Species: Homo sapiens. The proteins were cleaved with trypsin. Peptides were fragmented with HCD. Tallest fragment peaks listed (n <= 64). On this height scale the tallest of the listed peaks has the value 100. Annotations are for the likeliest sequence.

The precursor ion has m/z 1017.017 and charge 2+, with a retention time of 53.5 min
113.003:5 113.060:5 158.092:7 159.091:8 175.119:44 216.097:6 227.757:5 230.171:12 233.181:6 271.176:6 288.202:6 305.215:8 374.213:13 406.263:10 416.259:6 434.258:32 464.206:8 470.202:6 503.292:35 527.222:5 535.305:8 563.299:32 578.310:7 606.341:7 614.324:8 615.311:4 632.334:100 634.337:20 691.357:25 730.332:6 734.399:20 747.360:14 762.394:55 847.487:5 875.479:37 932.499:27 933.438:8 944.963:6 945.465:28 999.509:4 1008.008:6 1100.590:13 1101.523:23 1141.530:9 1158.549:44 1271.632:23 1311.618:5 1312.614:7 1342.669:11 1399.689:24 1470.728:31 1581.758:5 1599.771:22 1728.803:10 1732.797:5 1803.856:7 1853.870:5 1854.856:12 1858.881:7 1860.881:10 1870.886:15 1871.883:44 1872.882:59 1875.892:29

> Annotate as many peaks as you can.
175.119 -> y1, 288.202 -> y2, 416.259 -> y3, 503.292 -> y4, 632.334 -> y5, 747.360 -> y6, 933.438 -> y7, 1101.523 -> y9, 1158.549 -> y10, 1271.632 -> y11, 1342.669 -> y12, 1399.689 -> y13, 1470.728 -> y14, 1599.771 -> y15, 434.258 -> b1, 563.299 -> b2, 634.337 -> b3, 691.357 -> b4, 762.394 -> b5, 875.479 -> b6, 932.499 -> b7, 1100.590 -> b9, 158.092 -> y1-NH3, 271.176 -> y2-NH3, 614.324 -> y5-H2O, 615.311 -> y5-NH3, 730.332 -> y6-NH3, 1141.530 -> y10-NH3, 1581.758 -> y15-H2O, 1728.803 -> b14-NH3, 406.263 -> a1, 535.305 -> a2, 606.341 -> a3, 734.399 -> a5, 847.487 -> a6, 1008.008 -> parent-H2O^2, 216.097 -> internal SQ, 470.202 -> internal PAWD, 159.091 -> immonium W, 305.215 -> intact tag

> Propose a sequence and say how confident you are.
* [TMTpro]-EEAGALGPAWDESQLR [99%]

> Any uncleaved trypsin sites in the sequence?
Count: 0.

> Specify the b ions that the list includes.
b1, b2, b3, b4, b5, b6, b7 and b9.